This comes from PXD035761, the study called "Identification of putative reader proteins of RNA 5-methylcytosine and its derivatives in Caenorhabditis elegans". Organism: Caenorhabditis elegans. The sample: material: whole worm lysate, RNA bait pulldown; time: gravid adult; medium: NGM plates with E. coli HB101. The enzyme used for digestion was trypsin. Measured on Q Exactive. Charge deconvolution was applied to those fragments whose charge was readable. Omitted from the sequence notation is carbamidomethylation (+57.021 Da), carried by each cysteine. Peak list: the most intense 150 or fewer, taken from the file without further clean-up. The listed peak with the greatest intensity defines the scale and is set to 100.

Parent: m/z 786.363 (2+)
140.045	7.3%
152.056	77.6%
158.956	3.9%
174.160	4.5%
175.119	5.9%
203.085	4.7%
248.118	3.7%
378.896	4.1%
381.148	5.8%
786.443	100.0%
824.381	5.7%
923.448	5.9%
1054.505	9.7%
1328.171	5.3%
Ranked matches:
- AMESVMVNYDGTVR, probability 90%
Modifications: none
Molecular formula: C65H106N18O23S2
Monoisotopic mass: 1570.7120 Da
Explained intensity: 13%
Residues the ladder does not order: A1-M2, E3-V5, N8-V13
Assigned peaks:
175.119,y1
203.085,b2
824.381,y7
923.448,y8
1054.505,y9